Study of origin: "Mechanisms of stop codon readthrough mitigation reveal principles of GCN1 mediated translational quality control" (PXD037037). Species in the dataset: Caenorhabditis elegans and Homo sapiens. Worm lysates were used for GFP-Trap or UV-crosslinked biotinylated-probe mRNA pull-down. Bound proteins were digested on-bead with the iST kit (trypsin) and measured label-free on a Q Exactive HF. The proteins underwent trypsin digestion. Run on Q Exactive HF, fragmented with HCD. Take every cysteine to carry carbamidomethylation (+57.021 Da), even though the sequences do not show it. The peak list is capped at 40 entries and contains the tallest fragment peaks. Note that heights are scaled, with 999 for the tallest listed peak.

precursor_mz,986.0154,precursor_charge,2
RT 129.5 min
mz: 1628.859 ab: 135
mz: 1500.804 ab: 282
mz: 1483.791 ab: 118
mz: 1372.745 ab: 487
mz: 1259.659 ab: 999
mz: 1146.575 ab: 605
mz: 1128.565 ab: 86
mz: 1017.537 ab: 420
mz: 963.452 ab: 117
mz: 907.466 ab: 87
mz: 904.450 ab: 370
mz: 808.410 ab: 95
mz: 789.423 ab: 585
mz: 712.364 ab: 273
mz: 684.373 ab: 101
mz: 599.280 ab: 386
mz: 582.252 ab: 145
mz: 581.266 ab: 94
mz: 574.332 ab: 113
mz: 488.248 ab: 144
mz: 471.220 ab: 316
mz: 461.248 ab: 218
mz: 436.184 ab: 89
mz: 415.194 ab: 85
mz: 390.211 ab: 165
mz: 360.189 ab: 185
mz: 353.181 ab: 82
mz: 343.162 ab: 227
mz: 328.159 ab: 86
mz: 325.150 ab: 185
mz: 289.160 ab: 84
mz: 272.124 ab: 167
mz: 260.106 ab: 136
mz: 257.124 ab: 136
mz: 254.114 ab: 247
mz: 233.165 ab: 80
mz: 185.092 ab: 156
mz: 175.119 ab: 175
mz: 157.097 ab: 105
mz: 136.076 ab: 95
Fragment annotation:
m/z 175.12: y1 +R
m/z 289.16: y2 +N
m/z 390.21: y3 +T
m/z 461.25: y4 +A
m/z 574.33: y5 +L
m/z 789.42: y7 +SQ
m/z 904.45: y8 +D
m/z 1017.54: y9 +L
m/z 1146.58: y10 +E
m/z 1259.66: y11 +L
m/z 1372.75: y12 +I
m/z 1500.80: y13 +Q
m/z 1628.86: y14 +Q
m/z 185.09: b2 +PS
m/z 272.12: b3 +S
m/z 343.16: b4 +A
m/z 471.22: b5 +Q
m/z 599.28: b6 +Q
m/z 712.36: b7 +I
m/z 684.37: y6-H2O
m/z 1128.57: y10-H2O
m/z 254.11: b3-H2O
m/z 325.15: b4-H2O
m/z 581.27: b6-H2O
m/z 582.25: b6-NH3
m/z 157.10: a2
m/z 257.12: internal QQ
m/z 415.19: internal SAQQ
Assignment: PSSAQQILELDSQLATNR
Assignment confidence: confident, 99%
Molecular formula: C82H139N25O31
Theoretical neutral mass: 1970.0069 Da
Mass error: +4.7 ppm
Explained intensity: 85%
Neutral mass: 1970.016 Da